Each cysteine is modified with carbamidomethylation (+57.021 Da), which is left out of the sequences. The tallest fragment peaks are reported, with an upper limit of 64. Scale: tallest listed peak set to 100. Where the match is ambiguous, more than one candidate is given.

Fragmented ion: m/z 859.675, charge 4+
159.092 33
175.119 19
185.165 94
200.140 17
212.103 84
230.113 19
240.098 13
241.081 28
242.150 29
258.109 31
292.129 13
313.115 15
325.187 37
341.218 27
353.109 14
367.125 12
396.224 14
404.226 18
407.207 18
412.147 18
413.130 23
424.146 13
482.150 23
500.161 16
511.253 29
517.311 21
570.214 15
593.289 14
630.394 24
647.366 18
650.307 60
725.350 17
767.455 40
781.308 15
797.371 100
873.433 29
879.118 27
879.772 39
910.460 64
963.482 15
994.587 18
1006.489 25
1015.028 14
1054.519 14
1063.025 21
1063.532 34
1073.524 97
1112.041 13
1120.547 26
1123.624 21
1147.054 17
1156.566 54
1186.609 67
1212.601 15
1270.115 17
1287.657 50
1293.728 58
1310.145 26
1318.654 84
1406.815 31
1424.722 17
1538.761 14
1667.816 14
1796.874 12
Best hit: VLQEGDSAPNIADLSKEENHTLYIFGWMTR isolated at M+1 (0.50); or VLQEGDSAPN[Deamidated]IADLSKEENHTLYIFGWMTR (0.40)
The 1 Da shift has two readings: isotope or deamidation.
Protein match: Protein LEG1 homolog (LOC106571352, A0A1S3M9N9); Protein positions: 274-303; Species: Salmo salar; Neutral mass: 3434.671 Da (M+1 peak)
Peak labels for the first candidate: 159.092 [imm. W] | 175.119 [y1] | 185.165 [a2] | 212.103 [internal PN] | 230.113 [internal QE-CO] | 240.098 [internal QE-H2O] | 242.150 [internal LQ] | 258.109 [internal QE] | 325.187 [internal PNI] | 341.218 [b3] | 396.224 [internal APNI] | 407.207 [y3] | 511.253 [internal PNIAD] | 593.289 [y4] | 650.307 [y5] | 797.371 [y6] | 910.460 [y7] | 1006.489 [y16^2] | 1054.519 [y17-NH3^2] | 1063.025 [y17^2] | 1063.532 [y17^2 13C] | 1073.524 [y8] | 1112.041 [y18-NH3^2] | 1120.547 [y18^2] | 1147.054 [y19-H2O^2] | 1186.609 [y9] | 1212.601 [y20^2] | 1287.657 [y10] | 1424.722 [y11] | 1538.761 [y12] | 1667.816 [y13]

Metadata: Sample species: Salmo salar. The enzyme used for digestion was trypsin. Instrument for these spectra: Q Exactive.